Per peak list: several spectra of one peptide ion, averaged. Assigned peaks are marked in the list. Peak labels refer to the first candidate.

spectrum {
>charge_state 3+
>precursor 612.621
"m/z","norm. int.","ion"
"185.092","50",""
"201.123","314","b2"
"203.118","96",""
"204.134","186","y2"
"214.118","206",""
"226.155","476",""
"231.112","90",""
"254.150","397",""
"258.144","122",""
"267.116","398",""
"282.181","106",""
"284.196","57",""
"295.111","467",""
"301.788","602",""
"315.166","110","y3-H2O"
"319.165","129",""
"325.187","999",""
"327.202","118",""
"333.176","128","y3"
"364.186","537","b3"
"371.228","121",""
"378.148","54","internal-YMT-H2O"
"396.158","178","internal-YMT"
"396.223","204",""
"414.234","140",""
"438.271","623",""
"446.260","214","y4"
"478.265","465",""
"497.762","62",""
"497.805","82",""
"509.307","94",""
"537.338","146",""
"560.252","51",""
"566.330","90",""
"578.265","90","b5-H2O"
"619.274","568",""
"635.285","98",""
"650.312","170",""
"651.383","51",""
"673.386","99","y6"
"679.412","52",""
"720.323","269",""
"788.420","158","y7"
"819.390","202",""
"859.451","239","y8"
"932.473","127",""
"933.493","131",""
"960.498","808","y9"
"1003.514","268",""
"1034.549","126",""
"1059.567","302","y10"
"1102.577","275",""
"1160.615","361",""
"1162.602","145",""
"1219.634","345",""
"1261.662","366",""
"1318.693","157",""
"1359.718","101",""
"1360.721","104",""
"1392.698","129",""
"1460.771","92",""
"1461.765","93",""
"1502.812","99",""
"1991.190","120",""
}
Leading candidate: SLYMTT[+79.9663]VTADNILEGK - 0.40 or SLYMT[+79.9663]TVTADNILEGK - 0.40 or S[+79.9663]LYMTTVTADNILEGK - 0.10 or SLY[+79.9663]MTTVTADNILEGK - 0.05
Protein match: Galactofuranose-binding protein YtfQ (ytfQ, P39325) | Residues: 120-135 | Taxon: Escherichia coli

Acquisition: Taxonomy: Escherichia coli. Fragmentation was carried out by HCD.